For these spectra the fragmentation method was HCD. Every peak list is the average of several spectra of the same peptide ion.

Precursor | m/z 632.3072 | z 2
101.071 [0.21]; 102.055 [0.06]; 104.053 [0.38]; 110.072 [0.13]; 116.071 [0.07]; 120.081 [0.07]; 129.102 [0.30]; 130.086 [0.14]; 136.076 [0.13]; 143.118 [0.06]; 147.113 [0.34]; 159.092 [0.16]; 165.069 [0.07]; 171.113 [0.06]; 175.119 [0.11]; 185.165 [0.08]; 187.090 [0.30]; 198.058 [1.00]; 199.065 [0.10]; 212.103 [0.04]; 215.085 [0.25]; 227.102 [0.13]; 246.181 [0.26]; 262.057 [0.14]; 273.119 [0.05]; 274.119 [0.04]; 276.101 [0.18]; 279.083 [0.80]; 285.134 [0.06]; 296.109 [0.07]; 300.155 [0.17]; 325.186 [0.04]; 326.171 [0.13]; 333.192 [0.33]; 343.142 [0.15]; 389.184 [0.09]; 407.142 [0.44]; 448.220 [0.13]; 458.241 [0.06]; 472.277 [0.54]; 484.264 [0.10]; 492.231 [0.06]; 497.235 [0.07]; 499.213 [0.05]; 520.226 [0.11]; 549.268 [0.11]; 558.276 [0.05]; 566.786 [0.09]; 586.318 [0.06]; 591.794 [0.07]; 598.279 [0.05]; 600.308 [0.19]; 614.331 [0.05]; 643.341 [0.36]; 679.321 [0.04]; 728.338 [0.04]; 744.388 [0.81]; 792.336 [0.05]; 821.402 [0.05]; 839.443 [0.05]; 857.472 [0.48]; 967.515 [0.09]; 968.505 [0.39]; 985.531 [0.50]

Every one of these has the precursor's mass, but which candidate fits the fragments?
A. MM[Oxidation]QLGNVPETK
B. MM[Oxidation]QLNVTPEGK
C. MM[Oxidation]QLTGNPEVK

It is C, MM[Oxidation]QLTGNPEVK.

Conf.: strong
Next best: M[Oxidation]MQLTGNPEVK - very weak
Fragment matches (best match): immonium Q at 101.071 | immonium E at 102.055 | immonium M at 104.053 | y1-H2O at 129.102 | y1-NH3 at 130.086 | y1 at 147.113 | NP internal at 212.103 | b2-CH4SO at 215.085 | PE internal at 227.102 | y2 at 246.181 | TGN internal at 273.119 | M[Oxidation]Q internal at 276.101 | b2 at 279.083 | PEV internal at 326.171 | b3-CH4SO at 343.142 | M[Oxidation]QL internal at 389.184 | b3 at 407.142 | y4 at 472.277 | y9-H2O++ at 484.264 | a4 at 492.231 | b4 at 520.226 | y10-NH3++ at 558.276 | y10++ at 566.786 | y5 at 586.318 | p-CH4SO++ at 600.308 | y6 at 643.341 | b7-CH4SO at 728.338 | y7 at 744.388 | b7 at 792.336 | y8 at 857.472 | y9-H2O at 967.515 | y9-NH3 at 968.505 | y9 at 985.531